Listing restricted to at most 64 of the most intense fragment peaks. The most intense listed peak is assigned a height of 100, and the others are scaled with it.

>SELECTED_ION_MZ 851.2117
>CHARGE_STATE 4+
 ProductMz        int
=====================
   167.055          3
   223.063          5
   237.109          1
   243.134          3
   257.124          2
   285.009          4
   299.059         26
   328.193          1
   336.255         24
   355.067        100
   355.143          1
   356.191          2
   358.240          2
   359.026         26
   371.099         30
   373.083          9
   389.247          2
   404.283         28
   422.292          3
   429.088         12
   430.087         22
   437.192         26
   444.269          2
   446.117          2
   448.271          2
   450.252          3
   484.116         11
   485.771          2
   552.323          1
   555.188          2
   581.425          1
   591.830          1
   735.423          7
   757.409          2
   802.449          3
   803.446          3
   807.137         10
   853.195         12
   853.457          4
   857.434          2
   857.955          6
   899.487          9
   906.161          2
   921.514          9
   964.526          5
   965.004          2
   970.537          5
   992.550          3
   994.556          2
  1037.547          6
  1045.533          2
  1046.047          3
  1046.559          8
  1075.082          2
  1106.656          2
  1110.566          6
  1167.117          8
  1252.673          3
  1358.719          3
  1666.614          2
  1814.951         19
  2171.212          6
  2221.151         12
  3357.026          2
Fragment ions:
1814.951,y_17
899.487,b_10
1167.117,y_21(2+)
1110.566,y_20(2+)
1037.547,y_19-NH3(2+)
970.537,b_11
964.526,y_18(2+)
1046.047,y_19(2+)
803.446,y_7+i
802.449,y_7
389.247,y_3
356.191,b_5
1045.533,y_10
757.409,y_14(2+)
552.323,b_7
328.193,a_5
Best candidate: VGAGAPVYLAAVLEYLTAEILELAGN[Deamidated]AARDNKK
Assignment confidence: possible
Measured neutral mass: 3400.818 Da

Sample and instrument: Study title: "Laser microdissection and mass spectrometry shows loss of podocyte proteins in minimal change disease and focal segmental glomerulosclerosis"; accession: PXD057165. Species of origin: Homo sapiens. Observational proteomic study comparing podocyte proteins in laser-microdissected glomeruli from kidney biopsies of adults with minimal change disease and primary focal segmental glomerulosclerosis against membranous nephropathy (proteinuric control) and time-zero kidney transplant biopsies (nonproteinuric control). Each case was processed and analysed separately by label-free LC-MS/MS. The sample: material: kidney glomeruli (laser-microdissected, FFPE biopsy); clinical group: membranous nephropathy. Peptides were produced with trypsin as the protease. The peptides were measured on Q Exactive.